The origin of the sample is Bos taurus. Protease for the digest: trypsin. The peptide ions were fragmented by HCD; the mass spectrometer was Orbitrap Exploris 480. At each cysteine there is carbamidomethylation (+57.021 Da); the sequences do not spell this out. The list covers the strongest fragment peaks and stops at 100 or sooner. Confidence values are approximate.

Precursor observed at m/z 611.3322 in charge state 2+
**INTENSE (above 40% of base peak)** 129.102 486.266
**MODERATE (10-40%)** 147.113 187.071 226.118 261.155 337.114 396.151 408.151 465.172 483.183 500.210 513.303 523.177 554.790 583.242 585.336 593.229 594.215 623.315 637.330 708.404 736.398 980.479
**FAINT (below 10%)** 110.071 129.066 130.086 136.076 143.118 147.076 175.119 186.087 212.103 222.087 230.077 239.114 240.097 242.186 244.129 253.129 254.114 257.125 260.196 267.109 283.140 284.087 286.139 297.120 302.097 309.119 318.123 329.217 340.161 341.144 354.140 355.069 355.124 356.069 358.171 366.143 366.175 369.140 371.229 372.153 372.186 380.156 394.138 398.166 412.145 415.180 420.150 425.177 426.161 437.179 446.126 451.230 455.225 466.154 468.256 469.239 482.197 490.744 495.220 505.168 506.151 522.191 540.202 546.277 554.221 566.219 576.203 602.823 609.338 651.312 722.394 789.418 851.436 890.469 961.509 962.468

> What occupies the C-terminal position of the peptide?
Lysine (K)

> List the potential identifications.
#1 LKEEHVPQNK, probability 0.99

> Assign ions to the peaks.
110.071 = immonium H, 129.102 = y1-18, 130.086 = y1-17, 147.113 = y1, 242.186 = b2, 244.129 = y2-17, 261.155 = y2, 340.161 = int PQN, 366.175 = int EHV, 371.229 = b3, 372.186 = y3-17, 396.151 = int EEH, 468.256 = y4-18, 469.239 = y4-17, 486.266 = y4, 490.744 = y8^2+, 495.220 = int EEHV, 546.277 = y9-17^2+, 554.790 = y9^2+, 585.336 = y5, 602.823 = precursor-17^2+, 609.338 = a5, 637.330 = b5, 708.404 = a6, 722.394 = y6, 736.398 = b6, 851.436 = y7, 961.509 = b8, 962.468 = y8-18, 980.479 = y8

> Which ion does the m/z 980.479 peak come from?
The peak at m/z 980.479 belongs to y8, i.e. the last 8 residues (EEHVPQNK), charge 1+.

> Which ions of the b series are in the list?
b2, b3, b5, b6 and b8.

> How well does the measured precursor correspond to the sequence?
Using the theoretical m/z of 611.3329, one obtains an error of -1.2 ppm.

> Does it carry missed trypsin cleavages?
The sequence shows 1: after K2.